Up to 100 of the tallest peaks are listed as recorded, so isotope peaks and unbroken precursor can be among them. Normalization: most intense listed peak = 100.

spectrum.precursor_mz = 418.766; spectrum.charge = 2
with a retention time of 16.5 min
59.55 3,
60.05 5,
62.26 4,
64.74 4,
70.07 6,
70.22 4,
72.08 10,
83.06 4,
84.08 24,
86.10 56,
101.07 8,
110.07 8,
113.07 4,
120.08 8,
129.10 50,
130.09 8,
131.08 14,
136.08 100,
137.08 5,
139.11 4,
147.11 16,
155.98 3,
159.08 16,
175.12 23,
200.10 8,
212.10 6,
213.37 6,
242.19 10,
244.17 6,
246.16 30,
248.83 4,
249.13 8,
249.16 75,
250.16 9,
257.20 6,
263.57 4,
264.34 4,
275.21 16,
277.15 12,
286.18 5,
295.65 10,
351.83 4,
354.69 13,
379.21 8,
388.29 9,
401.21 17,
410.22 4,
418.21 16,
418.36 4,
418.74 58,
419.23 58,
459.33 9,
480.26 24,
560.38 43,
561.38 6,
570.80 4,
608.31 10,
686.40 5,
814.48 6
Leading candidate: YLTAIKK
Certainty: 99%
Calculated monoisotopic mass: 835.5167 Da | Share of listed intensity explained: 51% | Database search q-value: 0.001 | Precursor neutral mass: 835.517 Da | Order taken from the database: Y1-L2
Interpreted peaks: 84.08 is imm(K-NH3), 86.10 is imm(L/I), 129.10 is y1-H2O, 130.09 is y1-NH3, 136.08 is imm(Y), 137.08 is imm(Y) isotope, 147.11 is y1, 242.19 is int. IK, 249.16 is a2, 250.16 is a2 isotope, 257.20 is y2-H2O, 275.21 is y2, 277.15 is b2, 286.18 is int. LTA, 388.29 is y3, 459.33 is y4, 560.38 is y5, 561.38 is y5 isotope

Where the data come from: Biological source: Maribacter sp. MAR_2009_72. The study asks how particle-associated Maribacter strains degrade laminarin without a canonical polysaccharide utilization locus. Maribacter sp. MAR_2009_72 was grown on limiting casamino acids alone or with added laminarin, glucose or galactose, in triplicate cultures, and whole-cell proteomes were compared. The sample was digested using trypsin. Spectra from Q Exactive HF, fragmentation method HCD.